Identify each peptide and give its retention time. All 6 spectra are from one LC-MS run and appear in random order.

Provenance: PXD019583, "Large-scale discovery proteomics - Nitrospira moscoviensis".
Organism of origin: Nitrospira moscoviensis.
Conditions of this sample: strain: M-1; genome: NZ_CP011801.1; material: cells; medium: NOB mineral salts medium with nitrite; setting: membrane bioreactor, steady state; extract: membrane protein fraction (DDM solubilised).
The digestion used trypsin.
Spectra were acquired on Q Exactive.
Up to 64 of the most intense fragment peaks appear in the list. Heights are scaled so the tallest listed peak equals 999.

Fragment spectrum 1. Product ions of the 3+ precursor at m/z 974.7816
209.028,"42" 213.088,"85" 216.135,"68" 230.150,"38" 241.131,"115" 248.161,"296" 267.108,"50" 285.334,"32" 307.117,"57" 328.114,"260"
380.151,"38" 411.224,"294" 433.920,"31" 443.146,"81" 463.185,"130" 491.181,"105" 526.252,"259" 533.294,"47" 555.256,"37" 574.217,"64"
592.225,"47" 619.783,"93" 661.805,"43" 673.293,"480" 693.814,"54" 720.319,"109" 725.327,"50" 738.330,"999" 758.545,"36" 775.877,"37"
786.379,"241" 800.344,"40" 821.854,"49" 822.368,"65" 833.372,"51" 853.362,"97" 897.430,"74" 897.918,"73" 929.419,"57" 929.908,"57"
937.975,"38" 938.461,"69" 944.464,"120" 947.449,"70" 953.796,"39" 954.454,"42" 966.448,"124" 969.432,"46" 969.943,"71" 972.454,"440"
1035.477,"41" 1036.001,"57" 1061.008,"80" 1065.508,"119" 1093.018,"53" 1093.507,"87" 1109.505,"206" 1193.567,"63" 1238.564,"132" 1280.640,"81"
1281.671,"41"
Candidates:
1. TREGNDLWHEM(ox)QESKVIDPDDYTK [confident]
Fragment matches: [(738.330, "y6"), (673.293, "b6"), (972.454, "b8"), (248.161, "y2"), (411.224, "y3"), (328.114, "internal DPD"), (526.252, "y4"), (786.379, "b7"), (1109.505, "b9"), (1238.564, "b10"), (966.448, "y8"), (944.464, "a8"), (1065.508, "y9"), (241.131, "b2-17"), (720.319, "y6-18"), (491.181, "internal PDDY"), (853.362, "y7"), (619.783, "b10(2+)"), (213.088, "internal DP"), (1280.640, "y11"), (969.943, "b16-18(2+)"), (216.135, "internal SK"), (929.419, "b15(2+)"), (1093.018, "b18(2+)"), (267.108, "internal HE"), (821.854, "b13(2+)"), (592.225, "internal PDDYT"), (954.454, "b8-18"), (1035.477, "b17(2+)"), (230.150, "y2-18"), (555.256, "b9(2+)")]
Elution time: 22.4 minutes

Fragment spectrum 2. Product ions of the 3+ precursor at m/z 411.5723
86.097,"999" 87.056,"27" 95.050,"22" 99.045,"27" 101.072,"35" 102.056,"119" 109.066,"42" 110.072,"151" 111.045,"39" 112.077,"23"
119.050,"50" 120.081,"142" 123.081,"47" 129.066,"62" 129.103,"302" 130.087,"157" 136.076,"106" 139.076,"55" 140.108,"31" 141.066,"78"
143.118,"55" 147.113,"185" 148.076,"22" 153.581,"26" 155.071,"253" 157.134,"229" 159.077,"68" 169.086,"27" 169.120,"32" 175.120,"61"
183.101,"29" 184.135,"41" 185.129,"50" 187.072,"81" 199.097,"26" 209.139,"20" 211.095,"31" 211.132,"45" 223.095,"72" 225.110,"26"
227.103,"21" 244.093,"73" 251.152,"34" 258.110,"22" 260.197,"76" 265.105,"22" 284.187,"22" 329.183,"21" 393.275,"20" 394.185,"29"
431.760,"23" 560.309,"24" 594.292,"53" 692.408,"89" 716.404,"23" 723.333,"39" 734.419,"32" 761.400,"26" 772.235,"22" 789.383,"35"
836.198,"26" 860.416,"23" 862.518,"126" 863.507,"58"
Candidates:
1. LAGEGLFRELK [confident]
Fragment matches: [(86.097, "immonium L/I"), (129.103, "y1-18"), (157.134, "a2"), (147.113, "y1"), (130.087, "y1-17"), (120.081, "immonium F"), (862.518, "y7"), (102.056, "immonium E"), (692.408, "y5"), (187.072, "internal GE"), (260.197, "y2"), (244.093, "internal GEG"), (159.077, "internal GE-28"), (129.066, "internal AG"), (185.129, "b2"), (101.072, "internal AG-28"), (560.309, "y10(2+)"), (431.760, "y7(2+)"), (258.110, "internal AGE")]
Elution time: 22.9 minutes

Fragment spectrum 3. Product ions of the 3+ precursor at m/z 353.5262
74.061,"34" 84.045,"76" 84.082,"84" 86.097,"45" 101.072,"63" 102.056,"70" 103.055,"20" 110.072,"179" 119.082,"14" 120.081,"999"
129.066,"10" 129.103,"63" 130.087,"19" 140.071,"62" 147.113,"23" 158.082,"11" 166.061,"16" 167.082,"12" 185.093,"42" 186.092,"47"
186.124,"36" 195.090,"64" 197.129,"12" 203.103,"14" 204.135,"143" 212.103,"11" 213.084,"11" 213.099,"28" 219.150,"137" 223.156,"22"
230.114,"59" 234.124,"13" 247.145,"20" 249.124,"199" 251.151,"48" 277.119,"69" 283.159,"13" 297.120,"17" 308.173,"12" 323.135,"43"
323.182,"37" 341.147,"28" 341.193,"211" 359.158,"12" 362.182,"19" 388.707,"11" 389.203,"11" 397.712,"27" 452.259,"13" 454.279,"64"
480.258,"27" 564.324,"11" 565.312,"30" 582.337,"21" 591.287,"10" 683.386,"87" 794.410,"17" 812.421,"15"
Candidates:
1. VFETQIHGK [confident]
Fragment matches: [(120.081, "immonium F"), (341.193, "y3"), (249.124, "internal FE-28"), (110.072, "immonium H"), (204.135, "y2"), (219.150, "a2"), (683.386, "y6"), (84.082, "immonium K-17"), (84.045, "immonium E-18"), (102.056, "immonium E"), (277.119, "internal FE"), (454.279, "y4"), (195.090, "internal HG"), (129.103, "y1-18"), (101.072, "immonium Q"), (230.114, "internal TQ"), (251.151, "internal IH"), (86.097, "immonium L/I"), (323.182, "y3-18"), (186.124, "y2-18"), (74.061, "y1(2+)"), (565.312, "y5-17"), (341.147, "internal ETQ-18"), (397.712, "y7-18(2+)"), (480.258, "y8(2+)"), (147.113, "y1"), (223.156, "internal IH-28"), (582.337, "y5"), (247.145, "b2"), (130.087, "y1-17"), (794.410, "y7-18"), (812.421, "y7"), (283.159, "y5-17(2+)"), (308.173, "internal IHG"), (359.158, "internal ETQ"), (212.103, "internal TQ-18")]
Elution time: 10.3 minutes

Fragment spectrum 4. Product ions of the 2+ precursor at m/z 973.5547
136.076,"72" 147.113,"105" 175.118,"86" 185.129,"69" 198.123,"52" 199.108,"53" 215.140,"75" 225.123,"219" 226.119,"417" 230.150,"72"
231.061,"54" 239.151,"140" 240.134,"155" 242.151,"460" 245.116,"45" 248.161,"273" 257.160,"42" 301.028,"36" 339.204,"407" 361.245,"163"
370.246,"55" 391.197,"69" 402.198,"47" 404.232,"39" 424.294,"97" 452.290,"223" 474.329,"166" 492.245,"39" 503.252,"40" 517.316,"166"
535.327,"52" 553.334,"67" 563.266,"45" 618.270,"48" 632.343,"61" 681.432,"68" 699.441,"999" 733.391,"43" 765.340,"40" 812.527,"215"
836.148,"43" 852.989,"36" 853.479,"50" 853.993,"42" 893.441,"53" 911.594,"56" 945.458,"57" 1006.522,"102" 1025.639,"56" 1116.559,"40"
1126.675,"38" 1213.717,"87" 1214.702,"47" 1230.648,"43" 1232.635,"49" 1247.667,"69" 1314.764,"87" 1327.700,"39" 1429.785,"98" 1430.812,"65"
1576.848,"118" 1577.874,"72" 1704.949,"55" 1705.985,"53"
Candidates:
1. IQKFDTSTNVLPQLLTK [confident]
Fragment matches: [(699.441, "y6"), (242.151, "b2"), (226.119, "internal PQ"), (339.204, "internal LPQ"), (248.161, "y2"), (452.290, "internal LPQL"), (225.123, "b2-17"), (812.527, "y7"), (474.329, "y4"), (517.316, "b4"), (361.245, "y3"), (1576.848, "y14"), (147.113, "y1"), (1429.785, "y13"), (1314.764, "y12"), (1213.717, "y11"), (215.140, "internal LT"), (230.150, "y2-18"), (1247.667, "b11"), (391.197, "internal KFD"), (681.432, "y6-18"), (553.334, "internal PQLLT"), (632.343, "b5"), (911.594, "y8"), (1025.639, "y9"), (370.246, "b3"), (1704.949, "y15"), (198.123, "internal PQ-28"), (402.198, "internal STNV"), (1230.648, "b11-17"), (733.391, "b6"), (257.160, "internal QK"), (1116.559, "b10-18"), (1327.700, "b12-17"), (404.232, "internal QKF"), (492.245, "internal KFDT"), (1126.675, "y10"), (852.989, "y15(2+)")]
Elution time: 28.5 minutes

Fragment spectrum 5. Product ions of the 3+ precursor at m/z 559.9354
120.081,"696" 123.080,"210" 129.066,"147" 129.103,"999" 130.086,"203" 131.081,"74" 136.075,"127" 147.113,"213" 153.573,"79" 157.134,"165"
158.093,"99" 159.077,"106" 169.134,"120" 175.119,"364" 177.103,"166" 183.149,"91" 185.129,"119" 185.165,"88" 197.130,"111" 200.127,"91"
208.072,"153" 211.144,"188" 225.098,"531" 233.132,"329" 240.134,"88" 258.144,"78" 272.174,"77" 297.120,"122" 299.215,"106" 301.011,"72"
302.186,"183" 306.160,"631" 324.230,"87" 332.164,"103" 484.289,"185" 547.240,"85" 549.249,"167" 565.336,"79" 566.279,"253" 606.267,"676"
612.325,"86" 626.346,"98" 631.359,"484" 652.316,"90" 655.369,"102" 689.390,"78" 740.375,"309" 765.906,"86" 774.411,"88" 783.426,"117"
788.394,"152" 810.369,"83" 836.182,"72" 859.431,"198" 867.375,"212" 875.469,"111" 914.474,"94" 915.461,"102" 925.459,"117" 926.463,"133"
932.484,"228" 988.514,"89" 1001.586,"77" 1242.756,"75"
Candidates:
1. ARQQAGAGAGGFGGADMR [confident]
Fragment matches: [(120.081, "immonium F"), (606.267, "y6"), (306.160, "y2"), (175.119, "y1"), (740.375, "b8"), (867.375, "y9"), (549.249, "y5"), (926.463, "b11 isotope"), (925.459, "b11"), (158.093, "y1-17"), (612.325, "b6"), (810.369, "y8")]
Elution time: 12.9 minutes

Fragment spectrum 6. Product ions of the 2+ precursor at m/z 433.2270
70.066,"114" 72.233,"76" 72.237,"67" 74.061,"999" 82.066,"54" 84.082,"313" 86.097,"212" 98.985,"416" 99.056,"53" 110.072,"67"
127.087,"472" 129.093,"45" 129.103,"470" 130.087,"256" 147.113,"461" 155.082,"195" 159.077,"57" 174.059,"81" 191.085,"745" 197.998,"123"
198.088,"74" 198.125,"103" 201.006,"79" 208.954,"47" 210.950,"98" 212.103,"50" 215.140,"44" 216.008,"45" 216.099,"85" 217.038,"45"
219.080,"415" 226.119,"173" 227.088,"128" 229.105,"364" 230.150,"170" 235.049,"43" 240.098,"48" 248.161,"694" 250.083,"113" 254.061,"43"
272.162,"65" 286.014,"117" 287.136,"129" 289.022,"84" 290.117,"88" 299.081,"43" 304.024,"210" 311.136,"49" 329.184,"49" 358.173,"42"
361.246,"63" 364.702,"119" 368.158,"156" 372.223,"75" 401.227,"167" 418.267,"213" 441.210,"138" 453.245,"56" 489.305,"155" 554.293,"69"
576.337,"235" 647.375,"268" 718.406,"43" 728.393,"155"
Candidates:
1. M(ox)AASAGITK [confident]
Fragment matches: [(74.061, "immonium T"), (191.085, "a2"), (248.161, "y2"), (129.103, "y1-18"), (147.113, "y1"), (219.080, "b2"), (84.082, "immonium K-17"), (647.375, "y7"), (130.087, "y1-17"), (576.337, "y6"), (418.267, "y4"), (86.097, "immonium L/I"), (155.082, "b2-64"), (226.119, "b3-64"), (230.150, "y2-18"), (401.227, "precursor-64(2+)"), (489.305, "y5"), (441.210, "b6-64"), (287.136, "internal ASAG"), (290.117, "b3"), (216.099, "internal SAG"), (198.088, "internal SAG-18"), (554.293, "b7-64"), (272.162, "internal GIT"), (361.246, "y3"), (329.184, "internal SAGI"), (718.406, "y8")]
Elution time: 4.5 minutes